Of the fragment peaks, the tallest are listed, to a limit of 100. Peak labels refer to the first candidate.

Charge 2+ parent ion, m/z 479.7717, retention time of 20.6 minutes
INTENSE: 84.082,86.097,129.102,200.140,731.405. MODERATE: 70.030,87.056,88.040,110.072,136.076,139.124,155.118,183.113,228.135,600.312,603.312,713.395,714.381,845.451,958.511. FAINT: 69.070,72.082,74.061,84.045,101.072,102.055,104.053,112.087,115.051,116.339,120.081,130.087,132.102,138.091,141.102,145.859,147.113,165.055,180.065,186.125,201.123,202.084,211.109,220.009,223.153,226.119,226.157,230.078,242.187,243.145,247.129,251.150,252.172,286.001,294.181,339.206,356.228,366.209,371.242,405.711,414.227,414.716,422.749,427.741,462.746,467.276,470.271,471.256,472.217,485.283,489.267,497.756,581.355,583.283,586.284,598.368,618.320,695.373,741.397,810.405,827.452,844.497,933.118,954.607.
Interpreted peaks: y1 132.102; y2 247.129; y4 489.267; y5 603.312; y6 731.405; y6^2 366.209; y7 844.497; y7^2 422.749; b2 228.135; b3 356.228; b4 470.271; b5 598.368; b7^2 414.227; y5-NH3 586.284; y6-H2O 713.395; y6-NH3 714.381; b2-NH3 211.109; b3-NH3 339.206; b6-NH3 695.373; b7-NH3 810.405; b7-NH3^2 405.711; a1 87.056; a2 200.140; prec-NH3^2 471.256; internal ND-CO 202.084; internal ND 230.078; internal LK 242.187; internal KN 243.145; internal KNK 371.242; internal NKND 472.217; internal KNKN 485.283; immonium K-NH3 84.082; immonium L/I 86.097; immonium D 88.040
Putative IDs:
#1 NLKNKNDL (0.99)
Calculated monoisotopic mass: 957.5243 Da | Precursor mass error: +4.7 ppm | Matched intensity: 60% | Protein: Leucine-zipper-like transcriptional regulator 1 (LZTR1, Q8N653) | Protein positions: 145-152 | Organism: Homo sapiens | Measured neutral mass: 957.529 Da

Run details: The material is from Homo sapiens. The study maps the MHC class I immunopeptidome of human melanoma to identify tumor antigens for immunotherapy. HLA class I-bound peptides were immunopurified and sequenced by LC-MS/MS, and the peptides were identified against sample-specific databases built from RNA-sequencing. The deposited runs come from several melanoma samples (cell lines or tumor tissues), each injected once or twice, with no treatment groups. Experimental condition: extract: MHC class I immunoprecipitated peptides. Digestion: none; peptides measured without protease treatment. Instrument for these spectra: orbitrap.